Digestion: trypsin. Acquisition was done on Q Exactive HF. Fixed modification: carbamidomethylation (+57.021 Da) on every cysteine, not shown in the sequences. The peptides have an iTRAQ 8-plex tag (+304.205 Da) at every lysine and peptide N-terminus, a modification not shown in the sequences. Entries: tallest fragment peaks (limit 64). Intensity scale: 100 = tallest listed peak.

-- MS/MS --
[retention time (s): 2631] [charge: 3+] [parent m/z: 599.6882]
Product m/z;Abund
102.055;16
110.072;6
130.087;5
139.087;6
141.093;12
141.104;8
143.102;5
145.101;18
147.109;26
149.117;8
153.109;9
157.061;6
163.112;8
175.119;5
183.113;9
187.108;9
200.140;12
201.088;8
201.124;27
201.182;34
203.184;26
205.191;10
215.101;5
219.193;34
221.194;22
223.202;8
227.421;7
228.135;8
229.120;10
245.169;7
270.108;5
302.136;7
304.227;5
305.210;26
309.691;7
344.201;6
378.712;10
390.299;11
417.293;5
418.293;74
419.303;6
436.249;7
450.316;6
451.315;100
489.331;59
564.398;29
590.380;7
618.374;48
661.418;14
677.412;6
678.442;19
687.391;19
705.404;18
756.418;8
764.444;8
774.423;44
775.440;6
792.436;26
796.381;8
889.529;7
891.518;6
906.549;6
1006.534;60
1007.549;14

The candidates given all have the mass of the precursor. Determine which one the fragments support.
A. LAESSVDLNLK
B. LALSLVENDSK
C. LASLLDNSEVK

The answer is LAESSVDLNLK, option A.

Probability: 0.99
Ions assigned: y1 (451.315); b1 (418.293); b7 (1006.534); b2 (489.331); b3 (618.374); b5-H2O (774.423); y2 (564.398); b5 (792.436); intact tag (305.210); y3 (678.442); b4-H2O (687.391); b4 (705.404); Imm-E (102.055); y3-NH3 (661.418); int. LN-CO (200.140); a1 (390.299); int. SV (187.108); int. AE (201.088); int. LN (228.135); a5 (764.444); y5-NH3 (889.529); a3 (590.380); y5 (906.549); a4 (677.412); int. VD (215.101)